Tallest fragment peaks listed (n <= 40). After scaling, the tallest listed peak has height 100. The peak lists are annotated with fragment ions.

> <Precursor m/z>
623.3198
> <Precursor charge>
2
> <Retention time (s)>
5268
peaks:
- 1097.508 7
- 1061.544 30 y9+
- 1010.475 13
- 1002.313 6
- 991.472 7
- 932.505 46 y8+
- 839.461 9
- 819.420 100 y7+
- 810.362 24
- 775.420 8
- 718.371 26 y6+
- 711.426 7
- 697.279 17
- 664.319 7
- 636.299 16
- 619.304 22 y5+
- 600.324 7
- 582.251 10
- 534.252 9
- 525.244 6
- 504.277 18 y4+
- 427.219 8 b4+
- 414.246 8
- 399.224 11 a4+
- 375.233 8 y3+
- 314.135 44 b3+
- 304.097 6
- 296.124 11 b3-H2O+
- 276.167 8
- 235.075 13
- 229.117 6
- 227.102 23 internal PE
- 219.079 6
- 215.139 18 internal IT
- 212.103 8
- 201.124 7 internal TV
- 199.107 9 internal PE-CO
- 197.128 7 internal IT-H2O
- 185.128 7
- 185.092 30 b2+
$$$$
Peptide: SPEITVDESLR (99%)
Modified residues: none
Monoisotopic mass: 1244.6248 Da
Error: +0.2 ppm
Explained intensity: 66%
Bonds covered: 7 of 10
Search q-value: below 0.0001
Protein's organism: Chlorobaculum tepidum
Probably mixed in: M(ox)SSILDYEDR/2 at m/z 622.78, with 235.075 [b2+], 582.251 [y4+], 697.279 [y5+], 810.362 [y6+], 1010.475 [y8+], 1097.508 [y9+]

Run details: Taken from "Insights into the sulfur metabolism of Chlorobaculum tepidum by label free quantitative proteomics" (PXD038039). Taxonomy: Chlorobaculum tepidum TLS. Recorded for this sample: material: whole cell lysate; time: 40 hours post incubation. Digestion protease: trypsin. The method of fragmentation was HCD.